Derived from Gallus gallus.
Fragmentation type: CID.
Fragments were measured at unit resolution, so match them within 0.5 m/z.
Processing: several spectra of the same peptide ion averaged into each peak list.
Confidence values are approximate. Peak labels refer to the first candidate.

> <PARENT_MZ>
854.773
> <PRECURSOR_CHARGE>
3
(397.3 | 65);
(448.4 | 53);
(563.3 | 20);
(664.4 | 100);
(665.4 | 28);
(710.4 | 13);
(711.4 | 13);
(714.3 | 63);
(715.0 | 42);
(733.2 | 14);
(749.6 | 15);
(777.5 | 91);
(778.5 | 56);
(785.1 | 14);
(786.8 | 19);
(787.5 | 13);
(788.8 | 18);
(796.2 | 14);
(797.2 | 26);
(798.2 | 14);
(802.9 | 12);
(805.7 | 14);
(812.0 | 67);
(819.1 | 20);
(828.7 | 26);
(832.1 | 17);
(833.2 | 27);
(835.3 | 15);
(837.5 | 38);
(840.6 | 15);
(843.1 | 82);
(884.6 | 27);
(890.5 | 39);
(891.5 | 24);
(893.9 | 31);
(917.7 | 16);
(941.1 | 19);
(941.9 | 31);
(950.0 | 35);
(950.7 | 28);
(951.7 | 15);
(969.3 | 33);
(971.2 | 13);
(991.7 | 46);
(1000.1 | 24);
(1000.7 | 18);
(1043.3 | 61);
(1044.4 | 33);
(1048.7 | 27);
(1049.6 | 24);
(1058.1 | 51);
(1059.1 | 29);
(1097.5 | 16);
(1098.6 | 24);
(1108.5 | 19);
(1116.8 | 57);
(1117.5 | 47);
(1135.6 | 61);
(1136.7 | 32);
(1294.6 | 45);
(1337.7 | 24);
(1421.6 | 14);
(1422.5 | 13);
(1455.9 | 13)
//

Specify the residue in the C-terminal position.
Arginine, symbol R.

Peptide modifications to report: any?
Modifications to report: none.

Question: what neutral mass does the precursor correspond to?
M = (m/z − 1.00728) × 3 = 2561.297 Da.

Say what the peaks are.
448.4: y4
563.3: y5
664.4: y6
665.4: y6 isotope
710.4: b7-H2O
714.3: b13++
777.5: y7
778.5: y7 isotope
786.8: b15++
884.6: b17-H2O++
890.5: y8
891.5: y8 isotope
893.9: b17++
941.1: b18-H2O++
950.0: b18++
991.7: y9
1000.7: b19++
1043.3: y19++
1048.7: y10
1058.1: b20++
1097.5: b10
1098.6: b21-H2O++
1116.8: y20++
1135.6: y11
1136.7: y11 isotope
1337.7: y13

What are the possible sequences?
GTTAFSYKLKQSDSGTLITDVSSR - 0.99

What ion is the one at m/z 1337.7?
The peak at m/z 1337.7 comes from y13, that is, the last 13 residues (SDSGTLITDVSSR), charge 1+.

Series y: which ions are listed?
y4, y5, y6, y7, y8, y9, y10, y11, y13, y19 and y20.

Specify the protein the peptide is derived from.
Vitellogenin-2 (VTG2, P02845), residues 216 to 239.